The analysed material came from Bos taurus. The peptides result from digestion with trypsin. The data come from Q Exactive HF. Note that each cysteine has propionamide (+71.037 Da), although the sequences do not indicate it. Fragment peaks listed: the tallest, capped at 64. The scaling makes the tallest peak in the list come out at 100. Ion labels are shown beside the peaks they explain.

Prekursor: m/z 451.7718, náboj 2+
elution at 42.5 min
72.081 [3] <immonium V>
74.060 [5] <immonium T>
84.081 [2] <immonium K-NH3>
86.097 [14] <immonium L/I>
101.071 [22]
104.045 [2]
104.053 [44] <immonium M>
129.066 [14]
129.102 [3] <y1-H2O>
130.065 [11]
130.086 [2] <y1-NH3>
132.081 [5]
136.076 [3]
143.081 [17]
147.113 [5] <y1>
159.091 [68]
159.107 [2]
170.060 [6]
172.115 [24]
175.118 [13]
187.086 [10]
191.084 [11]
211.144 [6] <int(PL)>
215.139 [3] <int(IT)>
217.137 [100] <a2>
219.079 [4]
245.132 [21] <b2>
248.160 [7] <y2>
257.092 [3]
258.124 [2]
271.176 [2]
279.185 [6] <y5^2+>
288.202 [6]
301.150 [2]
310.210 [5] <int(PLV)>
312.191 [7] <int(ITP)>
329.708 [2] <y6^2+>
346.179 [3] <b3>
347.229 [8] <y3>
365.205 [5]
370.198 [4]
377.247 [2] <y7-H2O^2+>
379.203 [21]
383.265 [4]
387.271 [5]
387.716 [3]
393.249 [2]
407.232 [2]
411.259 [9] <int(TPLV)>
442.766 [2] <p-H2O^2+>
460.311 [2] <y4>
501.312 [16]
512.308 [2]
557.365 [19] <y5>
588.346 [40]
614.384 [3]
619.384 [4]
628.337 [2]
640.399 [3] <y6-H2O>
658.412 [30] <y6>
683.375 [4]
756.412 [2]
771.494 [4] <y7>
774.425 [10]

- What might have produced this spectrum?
  MITPLVTK
Reliability: very high, 99%

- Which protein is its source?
  Guanidinoacetate N-methyltransferase (GAMT, Q2TBQ3), residues 228 to 235.